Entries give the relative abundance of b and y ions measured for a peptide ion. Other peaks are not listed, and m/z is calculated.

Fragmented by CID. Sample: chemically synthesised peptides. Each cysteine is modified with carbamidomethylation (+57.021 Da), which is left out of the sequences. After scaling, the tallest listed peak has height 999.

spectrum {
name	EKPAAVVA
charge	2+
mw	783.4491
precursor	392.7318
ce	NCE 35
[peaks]
(189.123, 631) = y2
(213.621, 21) = b4^2
(249.140, 21) = b5^2
(258.145, 32) = b2
(288.192, 116) = y3
(298.674, 32) = b6^2
(328.211, 11) = y7^2
(348.208, 999) = b7^2
(355.198, 32) = b3
(359.229, 53) = y4
(497.272, 53) = b5
(527.319, 116) = y6
(596.340, 358) = b6
(695.409, 147) = b7
}

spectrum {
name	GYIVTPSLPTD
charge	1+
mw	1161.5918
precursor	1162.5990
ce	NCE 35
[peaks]
(332.145, 20) = y3
(433.245, 20) = b4
(445.229, 30) = y4
(534.292, 90) = b5
(629.314, 769) = y6
(631.345, 30) = b6
(718.377, 50) = b7
(831.461, 999) = b8
(928.514, 70) = b9
(1029.562, 280) = b10
(1105.578, 20) = y10
}

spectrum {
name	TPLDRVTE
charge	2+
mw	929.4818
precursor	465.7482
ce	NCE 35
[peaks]
(148.060, 60) = y1
(199.108, 100) = b2
(249.108, 150) = y2
(312.192, 80) = b3
(341.698, 30) = b6^2
(348.177, 20) = y3
(366.698, 150) = y6^2
(392.222, 250) = b7^2
(415.224, 999) = y7^2
(427.219, 40) = b4
(504.278, 50) = y4
(583.320, 40) = b5
(619.305, 280) = y5
(682.388, 180) = b6
(732.389, 420) = y6
(783.436, 140) = b7
(829.441, 50) = y7
}

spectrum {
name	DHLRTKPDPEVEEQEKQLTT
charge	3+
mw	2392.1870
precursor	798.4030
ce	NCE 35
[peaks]
(253.093, 37) = b2
(366.177, 25) = b3
(376.214, 37) = b6^2
(424.741, 123) = b7^2
(462.256, 25) = y4
(482.254, 999) = b8^2
(522.278, 37) = b4
(590.351, 74) = y5
(595.302, 111) = b10^2
(623.326, 25) = b5
(644.836, 296) = b11^2
(667.328, 37) = y11^2
(709.357, 160) = b12^2
(715.854, 691) = y12^2
(719.393, 345) = y6
(751.421, 148) = b6
(773.878, 123) = b13^2
(821.894, 25) = y14^2
(837.908, 222) = b14^2
(847.452, 62) = y7
(848.474, 86) = b7
(902.429, 629) = b15^2
(936.465, 12) = y16^2
(963.501, 752) = b8
(966.477, 321) = b16^2
(976.495, 62) = y8
(1014.516, 25) = y17^2
(1030.506, 148) = b17^2
(1071.058, 37) = y18^2
(1087.048, 727) = b18^2
(1105.537, 86) = y9
(1137.572, 74) = b19^2
(1204.606, 49) = y10
(1430.701, 234) = y12
}

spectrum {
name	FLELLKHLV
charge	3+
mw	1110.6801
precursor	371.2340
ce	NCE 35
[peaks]
(118.086, 20) = y1
(231.170, 50) = y2
(261.160, 180) = b2
(305.208, 10) = y5^2
(361.750, 200) = y6^2
(390.202, 30) = b3
(426.271, 899) = y7^2
(441.266, 110) = b7^2
(482.813, 999) = y8^2
(496.324, 30) = y4
(497.808, 110) = b8^2
(503.286, 20) = b4
(609.408, 20) = y5
(722.492, 10) = y6
}

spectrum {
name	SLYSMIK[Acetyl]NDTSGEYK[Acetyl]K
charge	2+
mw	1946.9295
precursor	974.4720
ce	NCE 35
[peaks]
(317.218, 80) = y2
(364.187, 30) = b3
(451.219, 20) = b4
(480.282, 350) = y3
(582.259, 80) = b5
(609.324, 130) = y4
(627.304, 30) = y10^2
(666.346, 420) = y5
(683.846, 40) = y11^2
(695.343, 180) = b6
(734.835, 10) = b13^2
(749.366, 50) = y12^2
(753.378, 340) = y6
(792.882, 160) = y13^2
(854.425, 290) = y7
(865.449, 410) = b7
(874.414, 320) = y14^2
(901.419, 40) = b15^2
(979.492, 10) = b8
(1083.495, 999) = y9
(1094.519, 150) = b9
(1195.566, 150) = b10
(1253.601, 949) = y10
(1282.598, 120) = b11
(1339.620, 60) = b12
(1366.685, 340) = y11
(1468.662, 320) = b13
(1497.725, 110) = y12
(1584.757, 110) = y13
(1631.726, 120) = b14
(1747.821, 10) = y14
(1801.831, 200) = b15
}

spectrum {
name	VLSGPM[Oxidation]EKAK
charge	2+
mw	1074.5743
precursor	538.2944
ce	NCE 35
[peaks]
(213.160, 138) = b2
(218.150, 46) = y2
(300.192, 103) = b3
(311.665, 11) = y5^2
(346.245, 69) = y3
(357.213, 23) = b4
(360.191, 23) = y6^2
(388.702, 46) = y7^2
(432.218, 999) = y8^2
(465.242, 34) = b9^2
(475.287, 46) = y4
(488.760, 402) = y9^2
(601.301, 11) = b6
(622.323, 11) = y5
(719.376, 115) = y6
(730.344, 69) = b7
(776.397, 161) = y7
(858.439, 57) = b8
(863.429, 632) = y8
(929.476, 92) = b9
(976.513, 23) = y9
}

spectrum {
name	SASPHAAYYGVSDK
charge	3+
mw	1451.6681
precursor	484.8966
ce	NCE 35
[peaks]
(159.076, 70) = b2
(224.624, 10) = y4^2
(253.134, 20) = y5^2
(334.666, 70) = y6^2
(349.172, 80) = y3
(393.182, 20) = b8^2
(416.198, 40) = y7^2
(448.240, 70) = y4
(451.716, 40) = y8^2
(474.714, 50) = b9^2
(503.225, 30) = b10^2
(505.262, 210) = y5
(555.764, 120) = y10^2
(596.275, 40) = b12^2
(604.291, 100) = y11^2
(647.807, 999) = y12^2
(668.325, 80) = y6
(683.325, 50) = y13^2
(785.358, 20) = b8
(831.388, 20) = y7
}